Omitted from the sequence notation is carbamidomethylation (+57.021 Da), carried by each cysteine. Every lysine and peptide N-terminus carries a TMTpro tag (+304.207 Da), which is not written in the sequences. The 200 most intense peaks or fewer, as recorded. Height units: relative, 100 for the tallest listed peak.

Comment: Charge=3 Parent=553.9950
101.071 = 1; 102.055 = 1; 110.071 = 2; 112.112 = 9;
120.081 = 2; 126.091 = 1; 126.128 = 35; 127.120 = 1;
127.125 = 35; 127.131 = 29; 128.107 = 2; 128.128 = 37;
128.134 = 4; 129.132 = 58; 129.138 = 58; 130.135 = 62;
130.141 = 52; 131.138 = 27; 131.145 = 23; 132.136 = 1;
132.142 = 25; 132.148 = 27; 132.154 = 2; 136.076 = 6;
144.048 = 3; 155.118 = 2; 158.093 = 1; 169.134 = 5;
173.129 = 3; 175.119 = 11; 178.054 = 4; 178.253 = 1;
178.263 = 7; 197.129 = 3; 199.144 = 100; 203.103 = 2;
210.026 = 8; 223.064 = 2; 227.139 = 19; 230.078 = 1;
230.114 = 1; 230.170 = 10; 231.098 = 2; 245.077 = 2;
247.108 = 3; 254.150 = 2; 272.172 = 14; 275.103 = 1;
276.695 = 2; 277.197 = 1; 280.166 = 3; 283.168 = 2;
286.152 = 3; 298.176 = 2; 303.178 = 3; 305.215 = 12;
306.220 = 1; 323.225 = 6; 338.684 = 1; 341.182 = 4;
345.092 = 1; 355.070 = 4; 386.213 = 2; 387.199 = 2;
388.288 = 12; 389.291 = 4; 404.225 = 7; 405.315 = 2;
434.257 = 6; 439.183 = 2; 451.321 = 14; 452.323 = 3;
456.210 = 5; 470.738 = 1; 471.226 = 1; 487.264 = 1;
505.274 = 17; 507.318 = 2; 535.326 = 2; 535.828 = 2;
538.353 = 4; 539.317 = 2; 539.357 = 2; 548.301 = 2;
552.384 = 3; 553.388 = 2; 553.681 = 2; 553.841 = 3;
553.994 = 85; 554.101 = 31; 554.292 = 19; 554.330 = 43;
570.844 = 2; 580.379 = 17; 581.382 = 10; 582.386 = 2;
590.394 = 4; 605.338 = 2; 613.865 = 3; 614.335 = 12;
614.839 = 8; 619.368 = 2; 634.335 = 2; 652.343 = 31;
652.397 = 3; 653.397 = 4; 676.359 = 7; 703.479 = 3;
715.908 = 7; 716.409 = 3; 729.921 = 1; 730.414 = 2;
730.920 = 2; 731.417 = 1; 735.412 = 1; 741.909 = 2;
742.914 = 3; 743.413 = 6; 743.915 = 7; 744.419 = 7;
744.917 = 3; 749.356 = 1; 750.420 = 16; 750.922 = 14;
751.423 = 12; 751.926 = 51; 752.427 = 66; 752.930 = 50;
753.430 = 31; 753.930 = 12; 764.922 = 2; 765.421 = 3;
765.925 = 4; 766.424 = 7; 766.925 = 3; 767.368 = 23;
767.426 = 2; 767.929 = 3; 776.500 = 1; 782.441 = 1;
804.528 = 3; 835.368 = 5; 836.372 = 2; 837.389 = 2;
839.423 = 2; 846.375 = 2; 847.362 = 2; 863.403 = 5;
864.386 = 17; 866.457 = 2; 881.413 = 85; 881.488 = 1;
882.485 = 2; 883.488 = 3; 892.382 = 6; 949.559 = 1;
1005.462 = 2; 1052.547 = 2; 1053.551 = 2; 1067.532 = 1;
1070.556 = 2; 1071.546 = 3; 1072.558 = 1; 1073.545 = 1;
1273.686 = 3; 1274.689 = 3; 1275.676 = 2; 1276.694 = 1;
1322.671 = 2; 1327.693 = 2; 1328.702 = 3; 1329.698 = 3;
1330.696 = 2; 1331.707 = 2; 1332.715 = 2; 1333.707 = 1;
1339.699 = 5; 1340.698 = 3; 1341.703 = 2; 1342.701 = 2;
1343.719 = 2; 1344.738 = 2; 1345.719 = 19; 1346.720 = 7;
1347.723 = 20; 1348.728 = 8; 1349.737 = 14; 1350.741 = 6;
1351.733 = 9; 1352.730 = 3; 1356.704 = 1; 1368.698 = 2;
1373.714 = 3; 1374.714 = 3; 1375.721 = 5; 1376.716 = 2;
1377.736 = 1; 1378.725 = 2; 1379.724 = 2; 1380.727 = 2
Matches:
1. ENQYTLRK (90%)
PTMs: only the fixed ones
Molecular formula: C61[13C]14H124N16[15N]4O21
Mass error: +1.8 ppm
Bonds covered: 6 of 7
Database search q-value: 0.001
From protein: Laminin subunit alpha-4 (Lama4, P97927)
Protein positions: 322-329
Residues the ladder does not order: T5-L6
Ion assignments: 553.99 is precursor(3+); 130.14 is tag reporter; 129.13 is tag reporter; 129.14 is tag reporter; 130.14 is tag reporter; 554.33 is precursor(3+) isotope; 128.13 is tag reporter; 127.13 is tag reporter; 126.13 is tag reporter; 127.13 is tag reporter; 132.15 is tag reporter; 131.14 is tag reporter; 132.14 is tag reporter; 131.15 is tag reporter; 451.32 is y1; 305.22 is intact tag; 676.36 is b3; 434.26 is b1; 136.08 is immonium Y; 128.13 is tag reporter; 590.39 is y2-NH3; 804.53 is y4-NH3; 613.87 is y7(2+); 452.32 is y1 isotope; 703.48 is y3-NH3; 839.42 is b4; 548.30 is b2; 1053.55 is b6; 605.34 is b7(2+); 132.15 is tag reporter; 101.07 is immonium Q; 306.22 is intact tag isotope; 102.06 is immonium E; 132.14 is tag reporter; 127.12 is tag reporter

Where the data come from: The sample was taken from Mus musculus. Recorded for this sample: material: heart. Protease: trypsin. Instrument: Orbitrap Fusion Lumos, HCD.